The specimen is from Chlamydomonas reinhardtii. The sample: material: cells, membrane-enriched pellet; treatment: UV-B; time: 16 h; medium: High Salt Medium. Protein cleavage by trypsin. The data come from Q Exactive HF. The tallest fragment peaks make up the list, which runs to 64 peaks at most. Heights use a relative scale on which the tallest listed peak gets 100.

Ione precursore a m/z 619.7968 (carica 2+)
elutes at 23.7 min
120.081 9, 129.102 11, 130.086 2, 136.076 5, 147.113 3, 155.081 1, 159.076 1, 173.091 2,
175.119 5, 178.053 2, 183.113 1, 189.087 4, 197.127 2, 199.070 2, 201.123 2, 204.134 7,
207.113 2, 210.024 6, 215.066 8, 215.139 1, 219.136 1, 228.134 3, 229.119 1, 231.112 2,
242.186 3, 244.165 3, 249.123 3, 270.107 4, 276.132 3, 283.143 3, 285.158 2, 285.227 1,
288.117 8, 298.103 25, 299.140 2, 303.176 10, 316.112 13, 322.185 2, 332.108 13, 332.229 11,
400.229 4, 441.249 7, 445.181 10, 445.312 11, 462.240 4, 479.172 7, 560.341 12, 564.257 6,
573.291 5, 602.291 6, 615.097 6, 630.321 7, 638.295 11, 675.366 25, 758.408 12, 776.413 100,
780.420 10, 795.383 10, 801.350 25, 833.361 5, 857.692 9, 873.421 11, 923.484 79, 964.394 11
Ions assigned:
147.113: y(1) +K
204.134: y(2) +G
332.229: y(3) +K
445.312: y(4) +L
560.341: y(5) +D
675.366: y(6) +D
776.413: y(7) +T
923.484: y(8) +F
462.240: y(8)++
215.066: b(2) +[Acetyl]-GD
316.112: b(3) +T
129.102: y(1)-H2O
130.086: y(1)-NH3
758.408: y(7)-H2O
298.103: b(3)-H2O
288.117: a(3)
201.123: DL-CO internal
229.119: DL internal
231.112: TF-H2O internal
242.186: LK internal
249.123: TF internal
332.108: TDD internal
120.081: Imm-F
Match: [Acetyl]-GDTFTDDLKGK - 99%
Elemental formula: C53H83N13O21; Calculated monoisotopic mass: 1237.5826 Da; Mass error: -2.9 ppm; Explained intensity: 62%; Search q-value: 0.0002; Precursor neutral mass: 1237.579 Da; Order taken from the database: G1-D2